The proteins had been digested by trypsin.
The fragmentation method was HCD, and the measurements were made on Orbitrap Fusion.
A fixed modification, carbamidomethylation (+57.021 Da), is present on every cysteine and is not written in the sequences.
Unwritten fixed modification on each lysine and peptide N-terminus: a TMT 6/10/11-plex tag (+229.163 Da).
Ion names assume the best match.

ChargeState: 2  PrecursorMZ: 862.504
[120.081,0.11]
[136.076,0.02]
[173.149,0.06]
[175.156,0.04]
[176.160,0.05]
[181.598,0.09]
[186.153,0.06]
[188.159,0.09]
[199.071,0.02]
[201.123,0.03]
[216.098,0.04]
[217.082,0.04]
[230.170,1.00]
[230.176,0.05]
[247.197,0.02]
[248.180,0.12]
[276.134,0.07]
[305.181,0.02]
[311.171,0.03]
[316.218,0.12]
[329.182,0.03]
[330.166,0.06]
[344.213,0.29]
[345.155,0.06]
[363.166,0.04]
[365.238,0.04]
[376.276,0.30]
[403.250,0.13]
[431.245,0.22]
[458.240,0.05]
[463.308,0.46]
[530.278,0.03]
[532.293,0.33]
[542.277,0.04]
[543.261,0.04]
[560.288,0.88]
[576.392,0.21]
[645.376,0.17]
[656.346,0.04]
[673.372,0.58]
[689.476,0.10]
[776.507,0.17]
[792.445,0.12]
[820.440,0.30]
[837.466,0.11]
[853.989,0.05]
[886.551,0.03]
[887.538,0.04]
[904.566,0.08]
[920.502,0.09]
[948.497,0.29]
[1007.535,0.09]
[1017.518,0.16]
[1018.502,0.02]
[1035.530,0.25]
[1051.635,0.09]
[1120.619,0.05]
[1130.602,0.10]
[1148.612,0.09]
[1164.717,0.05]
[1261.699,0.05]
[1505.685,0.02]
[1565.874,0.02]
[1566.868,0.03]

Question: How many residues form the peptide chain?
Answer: Its length is 11 residues.

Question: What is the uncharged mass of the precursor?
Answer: Applying (m/z − 1.00728) × 2 yields 1722.993 Da.

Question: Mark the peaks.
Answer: 376.28 y1, 463.31 y2, 576.39 y3, 689.48 y4, 776.51 y5, 904.57 y6, 1051.64 y7, 1164.72 y8, 344.21 b1, 431.25 b2, 560.29 b3, 673.37 b4, 820.44 b5, 948.50 b6, 1035.53 b7, 1148.61 b8, 1261.70 b9, 886.55 y6-H2O, 887.54 y6-NH3, 542.28 b3-H2O, 543.26 b3-NH3, 656.35 b4-NH3, 1017.52 b7-H2O, 1018.50 b7-NH3, 1130.60 b8-H2O, 316.22 a1, 403.25 a2, 532.29 a3, 645.38 a4, 792.45 a5, 920.50 a6, 1007.54 a7, 1120.62 a8, 853.99 precursor-NH3^2+, 199.07 internal-SE-H2O, 201.12 internal-SL, 216.10 internal-QS, 217.08 internal-SE, 276.13 internal-FQ, 311.17 internal-QSL-H2O, 329.18 internal-QSL, 330.17 internal-SEL, 345.16 internal-FQS-H2O, 363.17 internal-FQS, 120.08 imm. F, 230.17 cleaved tag

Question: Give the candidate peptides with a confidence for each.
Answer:
  NSELFQSLISK [0.99]